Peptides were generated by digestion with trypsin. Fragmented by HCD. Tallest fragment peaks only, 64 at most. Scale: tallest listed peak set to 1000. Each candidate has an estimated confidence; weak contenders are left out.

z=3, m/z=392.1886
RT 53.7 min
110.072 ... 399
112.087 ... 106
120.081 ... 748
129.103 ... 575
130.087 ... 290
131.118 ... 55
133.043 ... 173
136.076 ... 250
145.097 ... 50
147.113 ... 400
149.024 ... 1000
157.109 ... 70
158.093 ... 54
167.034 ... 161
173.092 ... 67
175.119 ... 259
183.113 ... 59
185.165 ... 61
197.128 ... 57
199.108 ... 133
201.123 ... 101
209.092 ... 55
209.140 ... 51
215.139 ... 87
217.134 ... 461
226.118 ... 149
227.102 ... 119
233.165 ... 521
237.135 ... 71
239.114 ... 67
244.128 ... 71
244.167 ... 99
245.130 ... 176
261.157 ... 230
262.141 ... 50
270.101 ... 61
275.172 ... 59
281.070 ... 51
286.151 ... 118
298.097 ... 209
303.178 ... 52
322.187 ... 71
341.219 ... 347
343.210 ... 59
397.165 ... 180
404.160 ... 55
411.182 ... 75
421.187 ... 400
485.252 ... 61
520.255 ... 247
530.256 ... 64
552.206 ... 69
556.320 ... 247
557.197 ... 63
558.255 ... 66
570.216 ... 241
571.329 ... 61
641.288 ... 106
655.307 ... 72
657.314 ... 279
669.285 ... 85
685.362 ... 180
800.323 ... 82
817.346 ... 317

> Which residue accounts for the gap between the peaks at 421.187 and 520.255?
A gap of 99.068 fits valine (V), residue mass 99.068.

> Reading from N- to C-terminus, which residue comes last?
Lysine, i.e. K.

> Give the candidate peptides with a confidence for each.
PFIC[Carbamidomethyl]HVC[Carbamidomethyl]NK
Posterior probability: 0.99
Other candidates: none in contention

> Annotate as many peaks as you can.
110.072,imm H
120.081,imm F
129.103,y1-H2O+
130.087,y1-NH3+
133.043,imm C(cam)
147.113,y1+
217.134,a2+
244.128,y2-NH3+
245.130,b2+
261.157,y2+
397.165,int(C[Carbamidomethyl]HV)
404.160,y3-NH3+
411.182,int(IC[Carbamidomethyl]H)
421.187,y3+
520.255,y4+
557.197,int(C[Carbamidomethyl]HVC[Carbamidomethyl])
558.255,int(FIC[Carbamidomethyl]H)
655.307,b5+
657.314,y5+
800.323,y6-NH3+
817.346,y6+

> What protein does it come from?
Zinc finger and BTB domain-containing protein 21 (ZBTB21, Q9ULJ3), residues 936 to 944.